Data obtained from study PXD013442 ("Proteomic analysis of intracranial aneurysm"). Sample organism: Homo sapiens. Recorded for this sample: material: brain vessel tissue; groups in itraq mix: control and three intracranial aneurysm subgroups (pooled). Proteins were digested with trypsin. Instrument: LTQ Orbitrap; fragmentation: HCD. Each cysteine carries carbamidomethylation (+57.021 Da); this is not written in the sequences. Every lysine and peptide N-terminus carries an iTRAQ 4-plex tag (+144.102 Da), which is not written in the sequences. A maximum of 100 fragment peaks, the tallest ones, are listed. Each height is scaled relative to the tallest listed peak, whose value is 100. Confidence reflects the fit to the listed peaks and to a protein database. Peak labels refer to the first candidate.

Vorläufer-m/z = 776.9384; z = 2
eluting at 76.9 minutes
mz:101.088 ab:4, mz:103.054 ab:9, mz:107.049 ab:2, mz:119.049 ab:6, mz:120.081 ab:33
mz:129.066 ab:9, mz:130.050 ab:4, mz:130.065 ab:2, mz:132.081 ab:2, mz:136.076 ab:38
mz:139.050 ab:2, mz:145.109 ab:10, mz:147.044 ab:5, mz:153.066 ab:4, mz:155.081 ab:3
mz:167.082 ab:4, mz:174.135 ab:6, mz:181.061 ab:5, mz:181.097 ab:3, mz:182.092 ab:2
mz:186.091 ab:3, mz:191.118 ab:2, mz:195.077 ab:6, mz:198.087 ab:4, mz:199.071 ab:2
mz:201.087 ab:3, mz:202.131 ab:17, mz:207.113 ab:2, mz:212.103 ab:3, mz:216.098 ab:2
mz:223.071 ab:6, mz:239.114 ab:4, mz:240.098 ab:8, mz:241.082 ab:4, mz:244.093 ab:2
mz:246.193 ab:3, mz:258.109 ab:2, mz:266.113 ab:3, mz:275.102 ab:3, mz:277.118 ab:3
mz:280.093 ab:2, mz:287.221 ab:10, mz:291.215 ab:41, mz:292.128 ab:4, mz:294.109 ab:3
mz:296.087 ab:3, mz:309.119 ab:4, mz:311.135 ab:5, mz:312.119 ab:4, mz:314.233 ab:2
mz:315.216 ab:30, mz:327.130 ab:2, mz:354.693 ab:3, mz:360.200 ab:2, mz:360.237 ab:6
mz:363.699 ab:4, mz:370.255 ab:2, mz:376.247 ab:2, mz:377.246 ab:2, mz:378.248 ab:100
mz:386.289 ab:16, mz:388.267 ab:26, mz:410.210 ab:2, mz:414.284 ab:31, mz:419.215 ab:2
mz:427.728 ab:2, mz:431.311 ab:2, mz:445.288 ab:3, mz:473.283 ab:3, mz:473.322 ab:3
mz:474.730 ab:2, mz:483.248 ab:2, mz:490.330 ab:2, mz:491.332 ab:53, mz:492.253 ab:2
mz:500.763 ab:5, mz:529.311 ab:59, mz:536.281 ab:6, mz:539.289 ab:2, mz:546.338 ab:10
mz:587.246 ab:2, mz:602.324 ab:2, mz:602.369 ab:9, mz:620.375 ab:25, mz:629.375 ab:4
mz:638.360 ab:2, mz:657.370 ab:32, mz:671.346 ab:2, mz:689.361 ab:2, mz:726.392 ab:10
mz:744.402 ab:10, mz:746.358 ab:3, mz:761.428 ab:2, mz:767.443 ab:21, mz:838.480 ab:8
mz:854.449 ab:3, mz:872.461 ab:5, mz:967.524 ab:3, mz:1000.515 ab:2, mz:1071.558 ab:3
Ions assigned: 291.215 is y1; 388.267 is y2; 638.360 is y4; 360.200 is b2; 473.283 is b3; 602.324 is b4; 689.361 is b5; 370.255 is y2-H2O; 671.346 is b5-H2O; 445.288 is a3; 136.076 is imm Y; 145.109 is tag ion
Hits:
1) TNLESILSYPK (0.90)
Calculated monoisotopic mass: 1551.8752 Da | Error: -8.3 ppm | Matched intensity: 16% | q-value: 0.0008 | Precursor neutral mass: 1551.862 Da | Residues whose order the peaks leave open: T1-N2, S8-Y9